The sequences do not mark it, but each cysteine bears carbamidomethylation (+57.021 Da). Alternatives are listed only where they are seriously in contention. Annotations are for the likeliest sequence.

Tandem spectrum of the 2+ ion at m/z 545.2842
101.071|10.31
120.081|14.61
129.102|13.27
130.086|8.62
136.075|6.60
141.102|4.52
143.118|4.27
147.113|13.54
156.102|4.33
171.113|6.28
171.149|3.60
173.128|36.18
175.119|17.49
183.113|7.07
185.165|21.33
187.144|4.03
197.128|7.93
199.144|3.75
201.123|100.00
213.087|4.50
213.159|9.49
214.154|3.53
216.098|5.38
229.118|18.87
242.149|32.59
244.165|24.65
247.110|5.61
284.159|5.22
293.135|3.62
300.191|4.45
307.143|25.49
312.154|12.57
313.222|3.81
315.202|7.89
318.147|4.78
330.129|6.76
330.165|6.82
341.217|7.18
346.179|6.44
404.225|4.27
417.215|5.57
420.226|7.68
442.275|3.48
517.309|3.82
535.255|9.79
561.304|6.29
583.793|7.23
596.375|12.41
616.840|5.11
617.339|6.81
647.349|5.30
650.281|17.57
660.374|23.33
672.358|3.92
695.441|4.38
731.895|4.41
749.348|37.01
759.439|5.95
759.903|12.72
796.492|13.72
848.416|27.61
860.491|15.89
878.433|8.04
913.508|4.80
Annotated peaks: y1 (147.113); y2 (307.143); y3 (420.226); y4 (535.255); y5 (650.281); y6 (749.348); y7 (848.416); b3 (242.149); b4 (341.217); y1-H2O (129.102); y1-NH3 (130.086); a2 (101.071); a3 (214.154); a4 (313.222); internal VDD (330.129)
Ranking:
1) GAIVVDDLCK (confident, 99%)
Mods: only the fixed ones
Error: +0.2 ppm
Explained intensity: 30%
Bonds covered: 7 of 9
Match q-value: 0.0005
Neutral mass: 1088.554 Da
Stretches of unproven order: G1-I3

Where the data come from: Proteins were proteolysed with trypsin. Data acquired on Q Exactive HF.